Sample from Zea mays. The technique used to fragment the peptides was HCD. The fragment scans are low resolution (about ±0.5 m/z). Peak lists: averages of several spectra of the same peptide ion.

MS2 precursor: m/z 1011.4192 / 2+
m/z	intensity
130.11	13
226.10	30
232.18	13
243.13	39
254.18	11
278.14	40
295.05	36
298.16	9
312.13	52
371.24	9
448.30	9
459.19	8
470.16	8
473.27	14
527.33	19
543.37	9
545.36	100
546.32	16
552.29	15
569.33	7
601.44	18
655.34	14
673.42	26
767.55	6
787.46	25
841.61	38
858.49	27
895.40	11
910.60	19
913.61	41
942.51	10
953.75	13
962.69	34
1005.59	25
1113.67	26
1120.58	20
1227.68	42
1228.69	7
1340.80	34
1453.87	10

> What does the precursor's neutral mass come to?
From (m/z − 1.00728) × 2 we get 2020.824 Da.

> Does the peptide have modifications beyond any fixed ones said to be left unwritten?
Yes, it bears phosphorylation on S3.

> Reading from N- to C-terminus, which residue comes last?
K = lysine.

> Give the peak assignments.
y2 +MK at 278.14 | y4 +VA at 448.30 | y5 +P at 545.36 | y6 +K at 673.42 | y7 +N at 787.46 | y8 +A at 858.49 | y9 +F at 1005.59 | y10 +D at 1120.58 | b2 +NQ at 243.13 | y1-NH3 at 130.11 | y5-H2O at 527.33 | y15-H3PO4++ at 841.61 | b2-NH3 at 226.10 | b3-H3PO4 at 312.13 | b4-H3PO4 at 459.19 | b10-H3PO4++ at 569.33 | y6-H2O or b5-NH3 at 655.34 | precursor-H3PO4++ at 962.69 | y5 iso1 at 546.32

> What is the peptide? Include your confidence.
NQS[+79.9663]FDDDDFANKPVAMK
ID confidence: near certain, 99%
Next best: none close

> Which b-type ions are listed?
b2.

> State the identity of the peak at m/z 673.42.
The peak at m/z 673.42 is y6: the last 6 residues (KPVAMK), charge 1+.

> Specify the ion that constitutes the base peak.
What appears at m/z 545.36 is y5, namely the last 5 residues (PVAMK), charge 1+.

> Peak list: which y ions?
y2, y4, y5, y6, y7, y8, y9 and y10.